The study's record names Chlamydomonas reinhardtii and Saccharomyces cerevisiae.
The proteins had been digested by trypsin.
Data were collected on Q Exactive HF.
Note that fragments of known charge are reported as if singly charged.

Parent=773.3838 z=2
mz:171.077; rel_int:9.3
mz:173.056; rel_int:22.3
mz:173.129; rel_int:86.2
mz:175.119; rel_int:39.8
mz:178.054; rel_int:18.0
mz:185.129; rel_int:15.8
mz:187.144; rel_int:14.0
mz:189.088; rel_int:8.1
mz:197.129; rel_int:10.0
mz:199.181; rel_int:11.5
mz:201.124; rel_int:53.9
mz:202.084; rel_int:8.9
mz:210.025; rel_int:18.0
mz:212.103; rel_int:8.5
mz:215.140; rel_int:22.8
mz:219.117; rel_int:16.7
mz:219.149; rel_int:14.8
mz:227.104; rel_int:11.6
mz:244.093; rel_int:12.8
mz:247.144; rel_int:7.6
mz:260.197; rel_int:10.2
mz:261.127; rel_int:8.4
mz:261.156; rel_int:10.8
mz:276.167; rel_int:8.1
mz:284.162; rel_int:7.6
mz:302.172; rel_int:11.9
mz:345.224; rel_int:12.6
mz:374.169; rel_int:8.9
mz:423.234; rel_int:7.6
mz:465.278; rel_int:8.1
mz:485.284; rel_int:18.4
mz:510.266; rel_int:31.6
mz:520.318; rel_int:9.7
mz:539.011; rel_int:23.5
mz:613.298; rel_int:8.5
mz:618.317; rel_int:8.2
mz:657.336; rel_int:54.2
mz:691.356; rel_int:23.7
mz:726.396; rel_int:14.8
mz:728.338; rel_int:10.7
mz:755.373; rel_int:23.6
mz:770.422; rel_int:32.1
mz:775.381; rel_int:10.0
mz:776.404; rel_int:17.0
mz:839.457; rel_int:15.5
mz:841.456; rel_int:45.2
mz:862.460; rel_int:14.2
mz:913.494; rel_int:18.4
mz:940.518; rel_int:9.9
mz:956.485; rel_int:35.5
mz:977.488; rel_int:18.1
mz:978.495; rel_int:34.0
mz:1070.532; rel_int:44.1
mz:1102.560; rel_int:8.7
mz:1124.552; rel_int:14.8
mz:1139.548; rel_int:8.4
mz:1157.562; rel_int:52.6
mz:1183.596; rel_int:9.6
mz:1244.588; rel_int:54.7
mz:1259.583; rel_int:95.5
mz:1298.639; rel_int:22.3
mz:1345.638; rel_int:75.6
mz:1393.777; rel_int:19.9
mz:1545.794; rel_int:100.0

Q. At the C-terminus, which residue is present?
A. Arginine [R].

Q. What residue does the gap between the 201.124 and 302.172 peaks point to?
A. The separation is 101.048, consistent with threonine (T) at residue mass 101.048.

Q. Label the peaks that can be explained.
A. y1 175.119, y2 276.167, y3 423.234, y4 510.266, y5 657.336, y6 770.422, y7 841.456, y8 956.485, y9 1070.532, y10 1157.562, y11 1244.588, y12 1345.638, b2 201.124, b3 302.172, y10-H2O 1139.548, b3-H2O 284.162, a2 173.129, int(TS-H2O) 171.077, int(AL) 185.129, int(IT-CO) 187.144, int(TS) 189.088, int(IT-H2O) 197.129, int(SN) 202.084, int(IT) 215.140

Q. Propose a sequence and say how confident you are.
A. SITSSNDALFSFTR
Conf.: near certain, 99%

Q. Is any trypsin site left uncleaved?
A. There are none.

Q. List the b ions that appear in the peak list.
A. b2 and b3.

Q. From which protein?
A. AP-1 accessory protein LAA1 (LAA1, P39526, Saccharomyces cerevisiae), residues 1501 to 1514.

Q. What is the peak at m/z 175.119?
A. What appears at m/z 175.119 is y1, namely the last residue (R), charge 1+.